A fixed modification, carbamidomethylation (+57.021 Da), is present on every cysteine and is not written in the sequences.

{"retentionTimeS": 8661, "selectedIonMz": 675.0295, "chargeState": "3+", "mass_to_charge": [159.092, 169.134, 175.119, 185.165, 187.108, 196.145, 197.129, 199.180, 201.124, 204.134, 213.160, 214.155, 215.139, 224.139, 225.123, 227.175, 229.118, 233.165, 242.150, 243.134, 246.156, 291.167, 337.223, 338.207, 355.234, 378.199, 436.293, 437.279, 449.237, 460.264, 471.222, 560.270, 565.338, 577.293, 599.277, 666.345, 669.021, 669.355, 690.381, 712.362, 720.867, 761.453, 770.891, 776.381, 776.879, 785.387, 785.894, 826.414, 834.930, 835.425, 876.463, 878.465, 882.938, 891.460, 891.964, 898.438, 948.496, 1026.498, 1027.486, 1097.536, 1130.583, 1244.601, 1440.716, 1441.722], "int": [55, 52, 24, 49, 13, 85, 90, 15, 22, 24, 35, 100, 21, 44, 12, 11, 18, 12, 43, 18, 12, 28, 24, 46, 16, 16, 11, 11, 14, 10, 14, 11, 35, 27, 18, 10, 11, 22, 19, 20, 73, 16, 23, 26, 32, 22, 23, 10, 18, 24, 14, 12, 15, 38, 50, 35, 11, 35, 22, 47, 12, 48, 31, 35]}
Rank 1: not identified
Measured neutral mass: 2022.067 Da

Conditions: Protease: trypsin. Measurements were performed with Q Exactive as the instrument.